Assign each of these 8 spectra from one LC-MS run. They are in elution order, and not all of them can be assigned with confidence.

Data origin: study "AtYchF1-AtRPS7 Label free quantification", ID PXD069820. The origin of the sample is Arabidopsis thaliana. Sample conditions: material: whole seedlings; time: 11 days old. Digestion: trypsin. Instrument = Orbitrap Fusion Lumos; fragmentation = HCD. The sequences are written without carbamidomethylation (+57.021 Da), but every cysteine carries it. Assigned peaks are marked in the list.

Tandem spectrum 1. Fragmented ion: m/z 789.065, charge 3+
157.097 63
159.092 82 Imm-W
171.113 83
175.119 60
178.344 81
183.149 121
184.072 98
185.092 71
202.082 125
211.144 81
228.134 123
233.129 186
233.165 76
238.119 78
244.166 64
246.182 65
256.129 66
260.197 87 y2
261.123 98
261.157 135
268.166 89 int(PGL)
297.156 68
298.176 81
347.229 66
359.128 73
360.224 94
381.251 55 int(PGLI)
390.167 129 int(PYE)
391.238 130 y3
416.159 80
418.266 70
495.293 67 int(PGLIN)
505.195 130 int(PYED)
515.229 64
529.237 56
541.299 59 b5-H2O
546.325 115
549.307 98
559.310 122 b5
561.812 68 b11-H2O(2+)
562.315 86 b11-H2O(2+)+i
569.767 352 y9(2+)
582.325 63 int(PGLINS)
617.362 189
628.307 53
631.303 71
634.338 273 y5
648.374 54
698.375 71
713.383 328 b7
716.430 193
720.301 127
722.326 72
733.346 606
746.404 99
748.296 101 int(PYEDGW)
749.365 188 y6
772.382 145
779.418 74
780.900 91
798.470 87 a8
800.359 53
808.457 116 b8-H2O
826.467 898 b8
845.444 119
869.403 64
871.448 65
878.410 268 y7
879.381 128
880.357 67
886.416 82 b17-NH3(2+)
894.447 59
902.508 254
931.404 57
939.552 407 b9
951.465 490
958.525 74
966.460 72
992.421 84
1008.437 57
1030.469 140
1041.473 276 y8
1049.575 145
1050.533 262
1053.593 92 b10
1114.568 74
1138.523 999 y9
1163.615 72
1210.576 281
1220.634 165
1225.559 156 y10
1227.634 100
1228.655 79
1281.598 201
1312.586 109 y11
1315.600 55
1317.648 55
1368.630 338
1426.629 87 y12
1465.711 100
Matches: {"KLTESPGLINSSPYEDGWMIK": "very high"}
Matched intensity: 43% | Backbone bonds with an ion: 13 of 20 | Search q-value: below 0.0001
Likely also present: LPSACVGDMVMATVK [z=2] - b2 211.144, y2 246.182, b3 298.176, y3 347.229, y4 418.266, y5 549.307, y6 648.374, y7 779.418, b8 800.359, y8 894.447, b9 931.404, y9 951.465, b10 1030.469, y10 1050.533, y12 1281.598, y13 1368.630

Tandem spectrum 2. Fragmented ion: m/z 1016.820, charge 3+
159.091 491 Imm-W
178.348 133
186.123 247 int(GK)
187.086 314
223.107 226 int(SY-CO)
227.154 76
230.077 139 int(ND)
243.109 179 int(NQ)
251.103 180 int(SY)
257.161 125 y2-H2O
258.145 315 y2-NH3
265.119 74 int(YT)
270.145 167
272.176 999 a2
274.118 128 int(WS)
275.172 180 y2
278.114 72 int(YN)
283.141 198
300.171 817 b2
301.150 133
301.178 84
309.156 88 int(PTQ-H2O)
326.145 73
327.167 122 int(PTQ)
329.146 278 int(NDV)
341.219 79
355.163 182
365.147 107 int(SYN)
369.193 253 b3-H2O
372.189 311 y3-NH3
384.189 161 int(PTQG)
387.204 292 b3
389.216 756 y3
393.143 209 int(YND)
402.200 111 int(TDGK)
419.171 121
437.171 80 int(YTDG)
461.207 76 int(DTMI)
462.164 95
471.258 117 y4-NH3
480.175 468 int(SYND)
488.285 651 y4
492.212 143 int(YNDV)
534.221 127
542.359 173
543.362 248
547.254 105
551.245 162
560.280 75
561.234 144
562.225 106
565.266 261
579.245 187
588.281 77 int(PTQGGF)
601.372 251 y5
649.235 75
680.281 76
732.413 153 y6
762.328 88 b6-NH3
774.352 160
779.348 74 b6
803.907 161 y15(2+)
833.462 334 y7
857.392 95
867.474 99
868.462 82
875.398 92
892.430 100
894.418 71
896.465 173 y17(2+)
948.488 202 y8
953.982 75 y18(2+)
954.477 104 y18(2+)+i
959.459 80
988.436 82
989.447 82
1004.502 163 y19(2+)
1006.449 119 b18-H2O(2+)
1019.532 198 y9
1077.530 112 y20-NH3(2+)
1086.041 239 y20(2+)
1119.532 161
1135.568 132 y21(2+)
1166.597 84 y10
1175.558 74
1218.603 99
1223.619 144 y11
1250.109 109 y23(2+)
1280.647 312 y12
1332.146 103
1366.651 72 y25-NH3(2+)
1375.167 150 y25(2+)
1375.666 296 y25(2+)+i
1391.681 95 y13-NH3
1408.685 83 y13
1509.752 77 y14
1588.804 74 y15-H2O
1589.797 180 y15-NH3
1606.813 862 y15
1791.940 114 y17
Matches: {"IWSYNDVYTDGKPTQGGFADTMIVNQK": "very high"}
Matched intensity: 74% | Backbone bonds with an ion: 22 of 26 | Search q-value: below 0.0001 | Protein match: Cinnamyl alcohol dehydrogenase 4 (CAD4, P48523)

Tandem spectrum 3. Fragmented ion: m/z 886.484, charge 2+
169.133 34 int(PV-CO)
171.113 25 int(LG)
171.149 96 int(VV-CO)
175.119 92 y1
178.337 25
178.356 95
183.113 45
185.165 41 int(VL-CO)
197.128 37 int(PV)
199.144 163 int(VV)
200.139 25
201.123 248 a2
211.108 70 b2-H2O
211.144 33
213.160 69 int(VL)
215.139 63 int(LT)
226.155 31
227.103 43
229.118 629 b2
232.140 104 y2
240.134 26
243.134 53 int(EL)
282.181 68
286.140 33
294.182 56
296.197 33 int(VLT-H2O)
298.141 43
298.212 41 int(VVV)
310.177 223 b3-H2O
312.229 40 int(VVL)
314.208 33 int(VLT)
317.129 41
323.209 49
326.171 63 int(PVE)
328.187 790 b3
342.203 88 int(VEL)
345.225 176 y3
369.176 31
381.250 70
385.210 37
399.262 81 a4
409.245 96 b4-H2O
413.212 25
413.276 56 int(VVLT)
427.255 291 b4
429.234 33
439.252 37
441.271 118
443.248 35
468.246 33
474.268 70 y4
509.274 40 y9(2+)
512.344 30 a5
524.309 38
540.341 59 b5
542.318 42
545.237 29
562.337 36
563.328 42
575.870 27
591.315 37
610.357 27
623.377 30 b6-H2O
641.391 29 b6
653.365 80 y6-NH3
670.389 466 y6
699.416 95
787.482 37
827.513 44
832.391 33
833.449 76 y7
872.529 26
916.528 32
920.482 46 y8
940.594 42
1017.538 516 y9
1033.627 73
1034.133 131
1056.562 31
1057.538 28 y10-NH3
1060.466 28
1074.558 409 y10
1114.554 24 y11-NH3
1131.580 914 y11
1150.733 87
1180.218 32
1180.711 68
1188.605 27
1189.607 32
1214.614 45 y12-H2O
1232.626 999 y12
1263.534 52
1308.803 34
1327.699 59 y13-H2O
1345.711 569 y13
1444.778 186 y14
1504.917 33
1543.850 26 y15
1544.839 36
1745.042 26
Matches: {"EVVVLTGGPSYPVELGR": "very high"}
Matched intensity: 78% | Backbone bonds with an ion: 14 of 16 | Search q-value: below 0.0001 | Protein match: Peroxidase 45 (PER45, Q96522)

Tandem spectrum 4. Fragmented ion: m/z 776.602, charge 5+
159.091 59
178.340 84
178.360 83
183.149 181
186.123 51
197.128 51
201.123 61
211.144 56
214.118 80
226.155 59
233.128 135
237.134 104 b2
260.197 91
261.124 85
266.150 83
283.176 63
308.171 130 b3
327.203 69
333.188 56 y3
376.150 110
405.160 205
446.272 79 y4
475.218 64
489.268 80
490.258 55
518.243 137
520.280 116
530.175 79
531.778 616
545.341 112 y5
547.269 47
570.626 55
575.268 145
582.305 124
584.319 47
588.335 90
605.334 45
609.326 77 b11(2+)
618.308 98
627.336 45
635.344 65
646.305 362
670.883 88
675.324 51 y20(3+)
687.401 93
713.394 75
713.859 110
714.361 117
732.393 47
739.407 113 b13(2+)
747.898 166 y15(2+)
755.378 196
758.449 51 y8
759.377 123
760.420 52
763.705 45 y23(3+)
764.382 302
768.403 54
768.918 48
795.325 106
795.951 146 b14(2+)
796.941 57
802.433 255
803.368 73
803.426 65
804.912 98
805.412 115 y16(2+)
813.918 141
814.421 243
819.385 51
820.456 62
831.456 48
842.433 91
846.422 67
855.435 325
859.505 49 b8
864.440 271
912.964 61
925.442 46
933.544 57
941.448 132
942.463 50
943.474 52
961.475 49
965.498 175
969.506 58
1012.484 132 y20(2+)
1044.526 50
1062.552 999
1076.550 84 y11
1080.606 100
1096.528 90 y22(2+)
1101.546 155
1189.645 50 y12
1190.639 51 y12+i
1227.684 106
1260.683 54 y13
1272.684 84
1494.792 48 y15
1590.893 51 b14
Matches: {"VHAPEIIVDKDIFLPPAPSDDDPHALSCAGGVVLASR": "high"}
Matched intensity: 17% | Backbone bonds with an ion: 17 of 36 | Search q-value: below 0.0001

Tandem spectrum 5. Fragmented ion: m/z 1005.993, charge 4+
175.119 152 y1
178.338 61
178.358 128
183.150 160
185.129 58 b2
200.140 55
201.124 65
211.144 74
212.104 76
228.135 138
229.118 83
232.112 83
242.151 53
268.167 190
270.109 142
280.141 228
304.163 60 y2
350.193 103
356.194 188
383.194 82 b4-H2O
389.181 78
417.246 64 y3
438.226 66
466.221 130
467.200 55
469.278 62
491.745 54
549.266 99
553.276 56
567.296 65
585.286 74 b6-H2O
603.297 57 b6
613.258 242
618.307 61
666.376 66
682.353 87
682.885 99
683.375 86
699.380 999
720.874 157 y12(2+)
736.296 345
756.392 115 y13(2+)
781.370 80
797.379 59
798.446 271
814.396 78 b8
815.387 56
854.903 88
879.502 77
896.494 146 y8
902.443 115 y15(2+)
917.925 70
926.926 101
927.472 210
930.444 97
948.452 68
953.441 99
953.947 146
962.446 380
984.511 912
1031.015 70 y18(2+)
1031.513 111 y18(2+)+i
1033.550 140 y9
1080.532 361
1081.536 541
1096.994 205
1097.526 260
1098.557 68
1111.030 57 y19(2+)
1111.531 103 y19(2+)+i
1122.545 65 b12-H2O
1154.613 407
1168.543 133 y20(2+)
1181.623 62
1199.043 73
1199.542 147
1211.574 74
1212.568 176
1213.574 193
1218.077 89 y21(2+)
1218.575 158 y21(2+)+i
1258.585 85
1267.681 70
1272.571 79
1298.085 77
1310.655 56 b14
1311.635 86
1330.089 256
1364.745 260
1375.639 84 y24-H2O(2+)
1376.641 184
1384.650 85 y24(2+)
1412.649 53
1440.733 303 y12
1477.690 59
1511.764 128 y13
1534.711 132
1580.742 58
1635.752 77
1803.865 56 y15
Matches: {"IASETTPNPAASIGLYVDCGSIYEAPYFHGATHLLER": "high"}
Matched intensity: 20% | Backbone bonds with an ion: 17 of 36 | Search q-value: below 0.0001

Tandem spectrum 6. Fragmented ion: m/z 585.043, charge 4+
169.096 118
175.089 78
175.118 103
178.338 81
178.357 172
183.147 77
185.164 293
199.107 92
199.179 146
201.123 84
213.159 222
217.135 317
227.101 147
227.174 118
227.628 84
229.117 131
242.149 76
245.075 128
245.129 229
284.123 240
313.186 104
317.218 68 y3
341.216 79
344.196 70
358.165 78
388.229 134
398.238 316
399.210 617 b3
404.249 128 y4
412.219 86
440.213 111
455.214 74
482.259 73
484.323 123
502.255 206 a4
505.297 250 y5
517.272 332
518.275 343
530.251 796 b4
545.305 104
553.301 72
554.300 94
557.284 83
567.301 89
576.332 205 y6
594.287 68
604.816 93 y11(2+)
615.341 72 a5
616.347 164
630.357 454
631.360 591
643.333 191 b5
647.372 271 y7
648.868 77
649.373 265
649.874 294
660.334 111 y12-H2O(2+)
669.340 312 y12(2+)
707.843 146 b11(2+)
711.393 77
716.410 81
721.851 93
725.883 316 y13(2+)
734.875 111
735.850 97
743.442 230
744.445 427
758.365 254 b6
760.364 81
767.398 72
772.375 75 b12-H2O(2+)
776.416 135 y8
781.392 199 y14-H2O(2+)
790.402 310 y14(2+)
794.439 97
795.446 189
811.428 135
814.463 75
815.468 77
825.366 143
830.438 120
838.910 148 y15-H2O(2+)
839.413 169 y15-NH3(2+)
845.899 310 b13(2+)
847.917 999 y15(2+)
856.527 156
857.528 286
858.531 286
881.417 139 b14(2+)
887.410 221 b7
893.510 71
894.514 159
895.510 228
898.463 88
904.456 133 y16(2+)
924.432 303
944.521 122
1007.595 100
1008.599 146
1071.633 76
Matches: {"RQNMLDEIEREFEAATSGLK": "very high"}
Matched intensity: 38% | Backbone bonds with an ion: 14 of 19 | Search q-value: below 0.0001
Likely also present: LVAGLPEGGVLLLENVR [z=3] - y1 175.118, b2 213.159, b4 341.216, y3 388.229, y4 517.272, y5 630.357, y6 743.442, b9 794.439, y7 856.527, b10 893.510

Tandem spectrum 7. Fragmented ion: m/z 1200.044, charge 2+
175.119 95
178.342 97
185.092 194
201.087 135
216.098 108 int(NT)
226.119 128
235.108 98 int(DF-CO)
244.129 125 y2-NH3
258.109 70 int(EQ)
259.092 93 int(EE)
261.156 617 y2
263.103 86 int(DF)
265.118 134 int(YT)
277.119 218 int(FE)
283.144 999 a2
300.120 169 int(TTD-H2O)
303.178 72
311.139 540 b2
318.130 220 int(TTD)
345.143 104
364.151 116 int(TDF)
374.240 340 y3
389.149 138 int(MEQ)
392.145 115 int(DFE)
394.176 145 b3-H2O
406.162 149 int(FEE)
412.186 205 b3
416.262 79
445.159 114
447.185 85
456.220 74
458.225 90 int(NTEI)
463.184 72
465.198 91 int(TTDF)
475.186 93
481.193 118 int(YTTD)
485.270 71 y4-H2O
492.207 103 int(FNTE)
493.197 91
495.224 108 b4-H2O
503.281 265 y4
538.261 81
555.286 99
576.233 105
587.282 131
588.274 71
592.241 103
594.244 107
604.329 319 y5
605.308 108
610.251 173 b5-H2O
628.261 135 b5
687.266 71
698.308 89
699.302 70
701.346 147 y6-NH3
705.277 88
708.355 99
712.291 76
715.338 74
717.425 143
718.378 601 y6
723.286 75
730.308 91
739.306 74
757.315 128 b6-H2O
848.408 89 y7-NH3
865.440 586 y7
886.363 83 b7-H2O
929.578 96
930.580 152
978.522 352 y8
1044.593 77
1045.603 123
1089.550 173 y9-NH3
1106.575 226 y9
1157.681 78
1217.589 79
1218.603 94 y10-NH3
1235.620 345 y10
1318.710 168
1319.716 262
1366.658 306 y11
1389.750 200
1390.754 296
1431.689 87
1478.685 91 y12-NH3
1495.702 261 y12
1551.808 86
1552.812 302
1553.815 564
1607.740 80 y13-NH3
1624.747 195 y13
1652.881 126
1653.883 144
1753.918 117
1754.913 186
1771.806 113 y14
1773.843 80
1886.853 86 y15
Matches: {"FYTTDFEEMEQLFNTEINK": "very high"}
Matched intensity: 61% | Backbone bonds with an ion: 16 of 18 | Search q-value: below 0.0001 | Protein match: Magnesium-protoporphyrin IX monomethyl ester [oxidative] cyclase, chloroplastic (CRD1, Q9M591)
Likely also present: AEEDAETVYACIDLVSTIIQR [z=2] - y1 175.119, b2 201.087, y2 303.178, y3 416.262, b4 445.159, y6 717.425, y8 929.578, y10 1157.681, y13 1551.808

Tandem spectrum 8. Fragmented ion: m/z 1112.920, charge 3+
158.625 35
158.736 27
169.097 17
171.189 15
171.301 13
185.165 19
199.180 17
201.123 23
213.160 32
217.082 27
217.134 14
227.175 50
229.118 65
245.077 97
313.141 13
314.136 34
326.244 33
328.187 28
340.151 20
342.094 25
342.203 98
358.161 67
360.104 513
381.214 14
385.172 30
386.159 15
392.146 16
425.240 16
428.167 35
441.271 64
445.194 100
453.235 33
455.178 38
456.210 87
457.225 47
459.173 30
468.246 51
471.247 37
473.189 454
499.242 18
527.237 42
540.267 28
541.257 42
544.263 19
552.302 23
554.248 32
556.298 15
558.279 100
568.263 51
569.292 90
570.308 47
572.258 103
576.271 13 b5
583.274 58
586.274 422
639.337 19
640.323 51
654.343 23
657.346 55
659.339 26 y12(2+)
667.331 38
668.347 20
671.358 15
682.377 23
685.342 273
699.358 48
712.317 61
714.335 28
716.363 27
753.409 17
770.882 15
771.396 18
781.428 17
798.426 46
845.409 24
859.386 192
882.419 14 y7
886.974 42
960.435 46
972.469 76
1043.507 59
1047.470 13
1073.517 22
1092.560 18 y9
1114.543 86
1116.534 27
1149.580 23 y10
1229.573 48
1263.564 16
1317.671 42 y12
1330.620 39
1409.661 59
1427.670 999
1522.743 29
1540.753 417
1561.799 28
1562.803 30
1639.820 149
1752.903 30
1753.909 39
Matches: {"ALFDELPTPHLVVEITPFPAGPLTENDYLK": "low"}
Likely also present: DEDLLVLPTDAAIFEDSSFK [z=2] - b2 245.077, b3 360.104, y3 381.214, y4 468.246, b4 473.189, y5 583.274, b5 586.274, b6 685.342, y6 712.317, b7 798.426, y7 859.386, y8 972.469, y9 1043.507, y10 1114.543, y11 1229.573, y12 1330.620, y13 1427.670, y14 1540.753, y15 1639.820, y16 1752.903